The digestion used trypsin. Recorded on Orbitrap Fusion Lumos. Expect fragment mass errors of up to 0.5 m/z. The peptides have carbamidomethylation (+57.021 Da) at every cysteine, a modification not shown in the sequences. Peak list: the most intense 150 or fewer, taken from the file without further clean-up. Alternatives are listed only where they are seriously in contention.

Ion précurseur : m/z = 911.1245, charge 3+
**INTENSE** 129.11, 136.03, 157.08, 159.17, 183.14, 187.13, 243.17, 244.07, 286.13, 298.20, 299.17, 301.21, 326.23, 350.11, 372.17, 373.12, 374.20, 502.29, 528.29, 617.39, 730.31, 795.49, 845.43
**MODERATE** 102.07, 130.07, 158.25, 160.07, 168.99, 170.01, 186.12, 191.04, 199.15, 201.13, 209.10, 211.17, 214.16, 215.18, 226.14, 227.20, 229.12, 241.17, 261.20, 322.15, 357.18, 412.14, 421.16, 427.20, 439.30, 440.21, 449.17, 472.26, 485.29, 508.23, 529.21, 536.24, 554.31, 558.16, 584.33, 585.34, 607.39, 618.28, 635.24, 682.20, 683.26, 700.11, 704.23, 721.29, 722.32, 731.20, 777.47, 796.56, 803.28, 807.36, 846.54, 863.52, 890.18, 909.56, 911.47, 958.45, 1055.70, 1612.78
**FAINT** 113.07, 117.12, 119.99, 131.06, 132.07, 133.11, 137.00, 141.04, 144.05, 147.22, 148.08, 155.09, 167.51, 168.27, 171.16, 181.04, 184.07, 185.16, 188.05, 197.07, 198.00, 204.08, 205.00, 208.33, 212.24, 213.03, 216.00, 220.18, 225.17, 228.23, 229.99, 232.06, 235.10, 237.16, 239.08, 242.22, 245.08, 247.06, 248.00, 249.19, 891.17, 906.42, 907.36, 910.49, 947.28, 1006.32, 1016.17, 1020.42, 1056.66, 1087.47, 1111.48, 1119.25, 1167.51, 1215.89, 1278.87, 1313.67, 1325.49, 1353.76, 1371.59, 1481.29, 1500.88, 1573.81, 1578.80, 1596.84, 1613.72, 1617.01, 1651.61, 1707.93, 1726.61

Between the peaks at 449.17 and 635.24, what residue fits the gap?
Gap of 186.07 observed, consistent with residue mass 186.08 for tryptophan (W).

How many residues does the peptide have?
Peptide length = 23 residues.

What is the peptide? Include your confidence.
VGEYWWNAILEGEEPIDIDKINK - 99%

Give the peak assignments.
129.11 (a2 or y1-H2O), 136.03 (imm(Y)), 147.22 (y1), 157.08 (b2), 159.17 (imm(W)), 243.17 (y2-H2O), 261.20 (y2), 286.13 (b3), 357.18 (y3-NH3), 374.20 (y3), 421.16 (a4), 449.17 (b4), 485.29 (y4-NH3), 502.29 (y4), 528.29 (y9++), 617.39 (y5), 618.28 (y5 isotope), 635.24 (b5), 730.31 (y6), 731.20 (y6 isotope), 803.28 (b6-H2O), 807.36 (y14++), 845.43 (y7), 846.54 (y7 isotope), 863.52 (y15++), 890.18 (y16-H2O++), 907.36 (a7), 958.45 (y8), 1006.32 (b8), 1055.70 (y9), 1056.66 (y9 isotope), 1167.51 (y10-NH3), 1313.67 (y11), 1612.78 (y14), 1613.72 (y14 isotope), 1707.93 (y15-H2O)

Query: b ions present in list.
b2, b3, b4, b5 and b8.

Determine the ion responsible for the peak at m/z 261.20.
The ion at m/z 261.20 is y2, corresponding to the last 2 residues (NK), charge 1+.